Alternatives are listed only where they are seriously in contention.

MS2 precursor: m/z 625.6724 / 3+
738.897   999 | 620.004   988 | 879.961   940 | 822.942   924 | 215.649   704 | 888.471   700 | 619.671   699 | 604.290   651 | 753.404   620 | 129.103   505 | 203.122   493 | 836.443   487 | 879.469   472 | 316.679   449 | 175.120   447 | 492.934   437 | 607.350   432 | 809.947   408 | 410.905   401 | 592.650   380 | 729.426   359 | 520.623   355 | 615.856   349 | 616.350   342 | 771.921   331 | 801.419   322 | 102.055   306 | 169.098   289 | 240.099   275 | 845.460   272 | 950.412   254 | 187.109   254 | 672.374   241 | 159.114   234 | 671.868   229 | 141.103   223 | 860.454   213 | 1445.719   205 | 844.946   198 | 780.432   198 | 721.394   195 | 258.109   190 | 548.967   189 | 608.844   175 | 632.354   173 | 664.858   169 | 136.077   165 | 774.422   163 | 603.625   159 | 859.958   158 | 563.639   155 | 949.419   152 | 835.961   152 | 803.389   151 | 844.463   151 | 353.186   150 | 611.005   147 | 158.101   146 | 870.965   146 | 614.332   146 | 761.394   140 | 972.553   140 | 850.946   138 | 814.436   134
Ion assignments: 102.055 -> Imm-E, 159.114 -> a2, 169.098 -> b2-H2O, 175.120 -> y1, 187.109 -> b2, 215.649 -> y3++, 316.679 -> y5++, 520.623 -> y13+++, 563.639 -> y14+++, 592.650 -> y15+++, 615.856 -> y10++, 619.671 -> p-H2O+++, 620.004 -> p-H2O+++ M+1, 632.354 -> y5, 664.858 -> y11-NH3++, 721.394 -> y12-NH3++, 761.394 -> y6, 771.921 -> y13-NH3++, 780.432 -> y13++, 801.419 -> b7, 836.443 -> y14-NH3++, 844.946 -> y14++, 850.946 -> b15++, 879.469 -> y15-H2O++, 879.961 -> y15-NH3++, 888.471 -> y15++, 1445.719 -> b13
Likeliest peptide: VSETLDRLSLESDRVR
Posterior probability: 99%
PTMs: none | Precursor error: +5.1 ppm | Intensity explained: 48% | Neutral mass: 1873.995 Da

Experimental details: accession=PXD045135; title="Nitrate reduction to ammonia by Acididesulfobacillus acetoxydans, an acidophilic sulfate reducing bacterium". Species sampled: Acididesulfobacillus acetoxydans. Conditions of this sample: strain: DSM 29876; material: cells; medium: anoxic basal medium with glycerol and yeast extract; time: mid-exponential phase; treatment: sulfate as electron acceptor (20 mM sulfate). Protein digestion was performed with trypsin. Instrument: Orbitrap Exploris 480 (fragmentation by HCD).